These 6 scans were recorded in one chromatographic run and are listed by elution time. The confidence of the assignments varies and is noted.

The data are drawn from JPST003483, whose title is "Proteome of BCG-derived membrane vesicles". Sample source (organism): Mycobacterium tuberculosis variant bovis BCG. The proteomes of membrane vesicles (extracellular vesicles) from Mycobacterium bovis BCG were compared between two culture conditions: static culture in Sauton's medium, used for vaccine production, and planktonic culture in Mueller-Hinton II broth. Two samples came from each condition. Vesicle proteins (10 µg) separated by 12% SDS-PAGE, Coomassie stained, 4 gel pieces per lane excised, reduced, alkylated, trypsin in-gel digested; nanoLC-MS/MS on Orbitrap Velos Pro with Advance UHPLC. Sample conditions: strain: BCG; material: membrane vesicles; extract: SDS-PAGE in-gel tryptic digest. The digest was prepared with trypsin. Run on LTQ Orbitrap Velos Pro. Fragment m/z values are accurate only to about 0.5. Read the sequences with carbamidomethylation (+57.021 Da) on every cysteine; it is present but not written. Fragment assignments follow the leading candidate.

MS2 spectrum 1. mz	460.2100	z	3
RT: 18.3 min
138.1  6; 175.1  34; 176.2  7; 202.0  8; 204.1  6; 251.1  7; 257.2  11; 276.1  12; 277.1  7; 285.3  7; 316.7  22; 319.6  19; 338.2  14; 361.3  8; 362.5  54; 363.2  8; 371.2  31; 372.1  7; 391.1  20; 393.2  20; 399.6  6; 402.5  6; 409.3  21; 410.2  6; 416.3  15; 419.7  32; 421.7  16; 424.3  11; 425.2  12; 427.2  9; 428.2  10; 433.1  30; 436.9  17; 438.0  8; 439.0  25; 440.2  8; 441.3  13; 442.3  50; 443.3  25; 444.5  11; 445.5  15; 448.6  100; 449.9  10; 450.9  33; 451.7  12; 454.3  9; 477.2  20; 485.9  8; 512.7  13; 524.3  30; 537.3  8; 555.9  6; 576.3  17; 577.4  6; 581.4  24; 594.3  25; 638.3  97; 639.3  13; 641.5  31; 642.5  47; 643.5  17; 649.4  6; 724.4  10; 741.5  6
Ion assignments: 175.1: y1 +R; 338.2: y2 +Y; 409.3: y3 +A; 524.3: y4 +D; 581.4: y5 +G; 638.3: y6 +G; 319.6: y6^2; 393.2: y7^2 +M[+15.9949]; 421.7: y8^2 +G; 251.1: b2 +HL; 537.3: b5 +ATN; 741.5: b7 +GM[+15.9949]; 371.2: b7^2; 428.2: b9^2 +GG; 485.9: b10^2 +D; 555.9: y11-18^2; 576.3: b6-18; 454.3: parent-18^3; 410.2: y3+i; 577.4: b6-18+i; 639.3: y6+i
Putative peptide: HLATNGM[+15.9949]GGDAYR (0.99)
Explained intensity: 33%
Order taken from the database: H1-L2, A3-N5

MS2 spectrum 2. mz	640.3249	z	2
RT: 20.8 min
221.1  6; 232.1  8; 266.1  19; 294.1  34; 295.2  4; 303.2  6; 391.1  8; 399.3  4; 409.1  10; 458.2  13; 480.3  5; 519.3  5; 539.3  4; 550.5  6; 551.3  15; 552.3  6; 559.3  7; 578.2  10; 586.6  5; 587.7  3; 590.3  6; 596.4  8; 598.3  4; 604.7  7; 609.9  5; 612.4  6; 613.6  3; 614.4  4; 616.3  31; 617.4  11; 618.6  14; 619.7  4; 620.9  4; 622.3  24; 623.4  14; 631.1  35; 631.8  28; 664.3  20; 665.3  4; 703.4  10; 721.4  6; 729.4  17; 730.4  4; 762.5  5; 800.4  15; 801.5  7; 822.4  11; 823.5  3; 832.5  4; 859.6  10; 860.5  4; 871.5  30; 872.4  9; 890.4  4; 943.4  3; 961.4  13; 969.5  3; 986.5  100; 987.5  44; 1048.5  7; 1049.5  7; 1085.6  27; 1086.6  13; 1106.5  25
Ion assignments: -
Putative peptide: unassigned

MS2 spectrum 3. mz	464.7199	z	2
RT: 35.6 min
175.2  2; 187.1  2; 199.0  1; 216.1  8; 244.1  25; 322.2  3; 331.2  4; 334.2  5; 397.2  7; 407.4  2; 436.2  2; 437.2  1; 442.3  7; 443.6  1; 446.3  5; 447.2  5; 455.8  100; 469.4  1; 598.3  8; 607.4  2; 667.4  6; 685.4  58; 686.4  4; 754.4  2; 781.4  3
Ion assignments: 175.2: y1 +R; 322.2: y2 +F; 469.4: y3 +F; 598.3: y4 +E; 685.4: y5 +S; 244.1: b2 +GW; 331.2: b3 +S; 607.4: b5 +EF; 754.4: b6 +F; 667.4: y5-18; 334.2: y5-18^2; 442.3: b4-18; 216.1: a2; 455.8: parent-18^2; 686.4: y5+i
Putative peptide: GWSEFFR (0.98)
Explained intensity: 89%
Order taken from the database: G1-W2

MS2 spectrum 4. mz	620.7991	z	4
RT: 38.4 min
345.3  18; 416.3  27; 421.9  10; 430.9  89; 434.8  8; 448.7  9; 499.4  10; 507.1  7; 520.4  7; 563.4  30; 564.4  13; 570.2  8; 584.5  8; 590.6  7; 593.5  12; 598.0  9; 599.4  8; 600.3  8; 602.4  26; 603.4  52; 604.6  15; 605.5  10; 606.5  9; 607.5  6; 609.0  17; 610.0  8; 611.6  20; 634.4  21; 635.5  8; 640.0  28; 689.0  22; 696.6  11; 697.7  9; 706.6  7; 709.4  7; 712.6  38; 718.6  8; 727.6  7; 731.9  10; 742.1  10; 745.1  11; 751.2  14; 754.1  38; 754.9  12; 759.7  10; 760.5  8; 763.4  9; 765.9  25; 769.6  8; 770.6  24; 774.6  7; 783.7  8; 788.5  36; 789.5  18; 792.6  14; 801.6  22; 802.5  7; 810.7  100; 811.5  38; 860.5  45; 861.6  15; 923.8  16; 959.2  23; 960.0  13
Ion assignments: -
Putative peptide: no peptide assigned

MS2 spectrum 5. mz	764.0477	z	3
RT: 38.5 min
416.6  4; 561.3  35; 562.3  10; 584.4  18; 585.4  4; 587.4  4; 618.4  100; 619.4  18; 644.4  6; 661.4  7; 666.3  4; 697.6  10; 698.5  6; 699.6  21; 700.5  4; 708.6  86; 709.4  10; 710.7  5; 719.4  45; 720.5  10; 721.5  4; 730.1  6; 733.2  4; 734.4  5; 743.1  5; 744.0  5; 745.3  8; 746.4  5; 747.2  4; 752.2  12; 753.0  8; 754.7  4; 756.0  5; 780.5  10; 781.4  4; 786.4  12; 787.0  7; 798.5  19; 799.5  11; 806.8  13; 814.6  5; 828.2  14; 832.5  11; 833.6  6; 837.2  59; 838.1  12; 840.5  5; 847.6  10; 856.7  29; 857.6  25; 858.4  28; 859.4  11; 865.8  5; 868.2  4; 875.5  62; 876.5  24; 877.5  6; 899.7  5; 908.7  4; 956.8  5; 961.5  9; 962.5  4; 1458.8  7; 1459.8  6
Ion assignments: 561.3: y5; 618.4: y6 +G; 719.4: y7 +T; 832.5: y8 +L; 961.5: y9 +E; 708.6: y13^2; 908.7: y16^2 +WTI; 661.4: b6; 875.5: b8 +TI; 1458.8: b13; 730.1: b13^2; 786.4: b14^2 +L; 837.2: b15^2 +T; 699.6: y13-18^2; 756.0: y14-18^2; 745.3: b7-17; 858.4: b8-17; 828.2: b15-18^2; 856.7: b16-18^2; 734.4: a7; 562.3: y5+i; 619.4: y6+i; 720.5: y7+i; 833.6: y8+i; 859.4: b8-17+i; 876.5: b8+i; 962.5: y9+i; 1459.8: b13+i
Putative peptide: AAAFNWTIPEDIELTGPM[+15.9949]AAR (0.90)
Explained intensity: 70%
Order taken from the database: A1-N5, T7-I8, P9-I12, P17-R21

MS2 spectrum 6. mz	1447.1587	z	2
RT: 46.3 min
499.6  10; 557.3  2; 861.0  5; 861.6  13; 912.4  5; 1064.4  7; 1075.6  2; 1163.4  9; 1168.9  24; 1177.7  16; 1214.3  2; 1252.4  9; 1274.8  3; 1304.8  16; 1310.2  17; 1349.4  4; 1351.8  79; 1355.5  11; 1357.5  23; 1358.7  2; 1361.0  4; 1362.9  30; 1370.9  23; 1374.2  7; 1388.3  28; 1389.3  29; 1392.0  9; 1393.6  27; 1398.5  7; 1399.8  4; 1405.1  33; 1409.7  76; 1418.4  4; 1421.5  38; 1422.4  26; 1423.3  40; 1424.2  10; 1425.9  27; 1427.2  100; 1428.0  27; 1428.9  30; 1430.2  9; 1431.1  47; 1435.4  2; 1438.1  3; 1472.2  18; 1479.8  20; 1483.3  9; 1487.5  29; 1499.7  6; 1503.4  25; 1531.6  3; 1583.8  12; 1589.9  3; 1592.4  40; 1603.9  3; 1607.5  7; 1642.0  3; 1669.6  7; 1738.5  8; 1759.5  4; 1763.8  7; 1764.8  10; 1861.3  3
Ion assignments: -
Putative peptide: unidentified